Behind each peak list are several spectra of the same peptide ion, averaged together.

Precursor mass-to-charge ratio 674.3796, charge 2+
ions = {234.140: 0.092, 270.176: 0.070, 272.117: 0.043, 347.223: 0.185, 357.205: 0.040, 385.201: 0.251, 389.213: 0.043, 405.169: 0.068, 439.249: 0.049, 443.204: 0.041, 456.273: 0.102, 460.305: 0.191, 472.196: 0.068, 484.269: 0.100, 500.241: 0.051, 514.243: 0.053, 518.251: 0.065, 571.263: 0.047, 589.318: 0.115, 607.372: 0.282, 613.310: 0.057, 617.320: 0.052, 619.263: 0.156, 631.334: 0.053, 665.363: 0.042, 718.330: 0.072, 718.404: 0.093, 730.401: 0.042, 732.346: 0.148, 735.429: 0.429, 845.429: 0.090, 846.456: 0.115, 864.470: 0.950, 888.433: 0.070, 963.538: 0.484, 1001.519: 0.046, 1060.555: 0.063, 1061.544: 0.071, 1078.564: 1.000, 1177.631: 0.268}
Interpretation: GLVDVEQFLLSK (confidence 0.99)
Modifications: none
Molecular formula: C62H102N14O19
Theoretical neutral mass: 1346.7446 Da
Fragment ions:
234.140  y_2+
270.176  b_3+
347.223  y_3+
357.205  a_4+
385.201  b_4+
389.213  QFL internal
405.169  EQF internal
443.204  VDVE internal
456.273  a_5+
460.305  y_4+
472.196  DVEQ internal
484.269  b_5+
518.251  EQFL internal
589.318  y_10++
607.372  y_5+
613.310  b_6+
665.363  p-H2O++
718.404  y_6-NH3+
735.429  y_6+
846.456  y_7-H2O+
864.470  y_7+
888.433  b_8+
963.538  y_8+
1001.519  b_9+
1060.555  y_9-H2O+
1061.544  y_9-NH3+
1078.564  y_9+
1177.631  y_10+

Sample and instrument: organism=Zea mays. Fragmentation: CID.